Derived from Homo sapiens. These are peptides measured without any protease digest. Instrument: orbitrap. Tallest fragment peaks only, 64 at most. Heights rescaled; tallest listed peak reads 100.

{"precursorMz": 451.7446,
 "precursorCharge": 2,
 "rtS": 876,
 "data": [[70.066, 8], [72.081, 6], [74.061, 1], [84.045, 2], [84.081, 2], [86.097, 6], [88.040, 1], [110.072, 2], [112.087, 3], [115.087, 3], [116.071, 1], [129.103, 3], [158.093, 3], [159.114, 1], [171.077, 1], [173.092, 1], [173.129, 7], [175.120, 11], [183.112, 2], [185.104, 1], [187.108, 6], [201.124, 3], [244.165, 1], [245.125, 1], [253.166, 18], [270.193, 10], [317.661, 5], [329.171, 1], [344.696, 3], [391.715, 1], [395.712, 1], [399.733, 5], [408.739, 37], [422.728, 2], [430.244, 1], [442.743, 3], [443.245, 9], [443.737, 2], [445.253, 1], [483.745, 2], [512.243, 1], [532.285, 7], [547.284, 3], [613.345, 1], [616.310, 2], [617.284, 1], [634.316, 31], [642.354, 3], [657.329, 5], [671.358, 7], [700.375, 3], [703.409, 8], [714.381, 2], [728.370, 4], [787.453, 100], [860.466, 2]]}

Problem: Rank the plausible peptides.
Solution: DVRSGAAAR (0.99)

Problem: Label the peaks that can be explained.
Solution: 72.081 imm. V, 88.040 a1, 112.087 imm. R-17, 158.093 y1-17, 175.120 y1, 187.108 a2, 329.171 b7^2, 344.696 y7^2, 442.743 precursor-18^2, 445.253 y5, 532.285 y6, 657.329 b7, 671.358 y7-17, 700.375 a8, 728.370 b8, 787.453 y8